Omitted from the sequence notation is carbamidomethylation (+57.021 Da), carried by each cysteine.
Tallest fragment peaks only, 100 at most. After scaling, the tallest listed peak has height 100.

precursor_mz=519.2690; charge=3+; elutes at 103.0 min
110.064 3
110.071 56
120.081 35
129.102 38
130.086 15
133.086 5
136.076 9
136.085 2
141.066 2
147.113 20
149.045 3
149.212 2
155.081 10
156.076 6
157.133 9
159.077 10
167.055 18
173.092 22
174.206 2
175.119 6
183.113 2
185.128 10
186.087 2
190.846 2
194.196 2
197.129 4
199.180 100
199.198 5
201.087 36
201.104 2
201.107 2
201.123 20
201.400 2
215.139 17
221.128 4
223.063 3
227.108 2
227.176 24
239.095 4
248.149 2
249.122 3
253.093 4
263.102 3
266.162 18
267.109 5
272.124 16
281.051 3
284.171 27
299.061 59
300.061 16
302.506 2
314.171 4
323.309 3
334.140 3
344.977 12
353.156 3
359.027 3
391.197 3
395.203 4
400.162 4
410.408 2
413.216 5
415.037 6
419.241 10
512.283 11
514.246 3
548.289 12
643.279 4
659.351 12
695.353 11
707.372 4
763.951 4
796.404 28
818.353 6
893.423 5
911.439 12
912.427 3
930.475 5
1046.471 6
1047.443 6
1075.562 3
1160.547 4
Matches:
- LLAEAFDHFVEHK	0.99
Modified residues: none
Molecular formula: C73H106N18O20
Calculated mass: 1554.7831 Da
Precursor error: +1.3 ppm
Protein match: Lysine--tRNA ligase (lysS, Q9ZMP8)
Position in protein: 358-370
Species: Helicobacter pylori
Residues whose order the peaks leave open: A3-F6
Matched peaks: 199.180 [a2], 110.071 [imm. H], 129.102 [y1-H2O], 201.087 [internal AE], 120.081 [imm. F], 796.404 [y6], 284.171 [y2], 227.176 [b2], 173.092 [internal AE-CO], 147.113 [y1], 266.162 [y2-H2O], 272.124 [internal AEA], 130.086 [y1-NH3], 911.439 [y7], 659.351 [y5], 512.283 [y4], 185.128 [internal LA], 157.133 [internal LA-CO], 413.216 [y3], 267.109 [internal EH], 893.423 [y7-H2O], 253.093 [internal DH], 314.171 [internal LAE], 400.162 [internal FDH], 395.203 [y3-H2O], 263.102 [internal FD], 334.140 [internal AFD]

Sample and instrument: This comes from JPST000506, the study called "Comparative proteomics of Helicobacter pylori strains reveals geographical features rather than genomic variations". Sample conditions: organism: Helicobacter pylori. Digested with trypsin.